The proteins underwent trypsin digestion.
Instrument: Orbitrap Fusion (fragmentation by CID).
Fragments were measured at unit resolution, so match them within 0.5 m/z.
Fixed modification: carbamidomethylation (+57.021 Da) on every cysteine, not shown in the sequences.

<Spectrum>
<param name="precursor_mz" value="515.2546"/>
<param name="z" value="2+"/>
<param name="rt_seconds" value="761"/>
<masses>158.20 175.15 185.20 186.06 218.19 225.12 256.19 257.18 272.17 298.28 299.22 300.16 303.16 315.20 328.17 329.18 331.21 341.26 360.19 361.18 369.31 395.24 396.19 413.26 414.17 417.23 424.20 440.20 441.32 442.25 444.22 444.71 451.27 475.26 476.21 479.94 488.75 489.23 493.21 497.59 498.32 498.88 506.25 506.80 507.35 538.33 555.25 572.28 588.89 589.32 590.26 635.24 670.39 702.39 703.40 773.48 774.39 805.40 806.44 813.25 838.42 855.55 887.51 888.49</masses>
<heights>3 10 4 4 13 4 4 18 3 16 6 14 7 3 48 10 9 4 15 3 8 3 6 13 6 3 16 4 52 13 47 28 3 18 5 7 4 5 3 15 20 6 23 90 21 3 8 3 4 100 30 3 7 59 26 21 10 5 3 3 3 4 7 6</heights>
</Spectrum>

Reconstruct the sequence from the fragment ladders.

The neutral mass of the precursor (m/z 515.2546, 2+) is 1028.495 Da.

The y ladder begins at 19.018 (water plus a proton) and is read from the C-terminus:
y1 175.15: +156.13 = R
y2 303.16: +128.01 = K/Q
y3 360.19: +57.03 = G
y4 475.26: +115.07 = D
y5 589.32: +114.06 = N
y6 702.39: +113.07 = L/I
y7 773.48: +71.09 = A
y8 887.51: +114.03 = N
From the final y ion to the full peptide (MH+): 141.99 = maybe A + A

We read the b series from the N-terminus, starting from a proton (1.007):
b ion 257.18: +256.17 = maybe K/Q + K/Q
b ion 328.17: +70.99 = A
b ion 441.32: +113.15 = L/I
b ion 555.25: +113.93 = N
b ion 670.39: +115.14 = D
b ion 855.55: +185.16 = a gap consistent with A + N, or G + K/Q
Going from the last b ion to the whole peptide (MH+ minus water): 155.94 = R

The steps fix <gap 141.99>NALNDG(K/Q)R, where a mass stands for residues that they leave open. Leu and Ile weigh the same, so both are written L.

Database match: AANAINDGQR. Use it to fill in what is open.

AA accounts for the 141.99 gap (calc. 142.074).
Whole peptide: calculated 1028.500 Da, measured 1028.495.

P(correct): 99%
Interpreted peaks: 589.32 y(5), 702.39 y(6), 441.32 b(5), 328.17 b(4), 444.22 y(8)++, 590.26 y(5) iso1, 703.40 y(6) iso1, 506.25 parent-H2O++, 773.48 y(7), 257.18 b(3), 475.26 y(4), 424.20 b(5)-NH3, 360.19 y(3), 300.16 a(4), 442.25 b(5) iso1, 413.26 a(5), 175.15 y(1), 774.39 y(7) iso1, 555.25 b(6), 887.51 y(8), 303.16 y(2), 670.39 b(7), 476.21 y(4) iso1, 855.55 b(9), 838.42 b(9)-NH3, 158.20 y(1)-NH3, 572.28 y(5)-NH3, 538.33 b(6)-NH3, 361.18 y(3) iso1